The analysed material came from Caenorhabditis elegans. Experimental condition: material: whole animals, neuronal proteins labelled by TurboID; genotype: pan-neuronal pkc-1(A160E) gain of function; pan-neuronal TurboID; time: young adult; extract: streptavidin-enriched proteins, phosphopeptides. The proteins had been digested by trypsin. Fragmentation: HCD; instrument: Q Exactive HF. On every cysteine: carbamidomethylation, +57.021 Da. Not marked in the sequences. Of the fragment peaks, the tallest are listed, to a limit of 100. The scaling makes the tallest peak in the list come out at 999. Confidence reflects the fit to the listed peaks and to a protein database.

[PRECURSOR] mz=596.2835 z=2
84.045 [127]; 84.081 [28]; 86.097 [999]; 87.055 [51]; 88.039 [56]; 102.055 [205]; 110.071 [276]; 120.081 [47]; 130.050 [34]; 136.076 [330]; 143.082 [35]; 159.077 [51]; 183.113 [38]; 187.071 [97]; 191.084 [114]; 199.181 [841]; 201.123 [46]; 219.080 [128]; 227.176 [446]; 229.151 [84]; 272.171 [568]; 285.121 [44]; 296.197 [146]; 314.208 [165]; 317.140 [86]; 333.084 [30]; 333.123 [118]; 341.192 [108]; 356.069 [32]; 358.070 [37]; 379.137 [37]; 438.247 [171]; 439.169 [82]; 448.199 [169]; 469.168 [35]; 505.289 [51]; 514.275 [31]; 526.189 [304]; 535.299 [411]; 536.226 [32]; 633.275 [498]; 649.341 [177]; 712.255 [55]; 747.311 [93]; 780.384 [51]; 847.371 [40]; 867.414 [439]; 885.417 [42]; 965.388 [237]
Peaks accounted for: 272.171 y2; 439.169 y3; 536.226 y4; 633.275 y5; 317.140 y5 2+; 747.311 y6; 965.388 y8; 227.176 b2; 314.208 b3; 341.192 y3-H3PO4; 438.247 y4-H3PO4; 535.299 y5-H3PO4; 649.341 y6-H3PO4; 780.384 y7-H3PO4; 867.414 y8-H3PO4; 296.197 b3-H2O; 199.181 a2; 183.113 internal-LS-H2O; 191.084 internal-SM-CO; 201.123 internal-LS; 219.080 internal-SM; 333.123 internal-SMN; 86.097 imm. L/I; 87.055 imm. N
Sequences that fit:
1) LLSMNPPS[Phospho]PR, 99%
Modified residues: phosphorylation on S8
Precursor mass error: +0.5 ppm
Share of listed intensity explained: 73%
Bond coverage: 7 of 9
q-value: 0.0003
Source protein: START domain-containing protein (CELE_H35B03.1, Q9TYZ4)
Residues: 349-358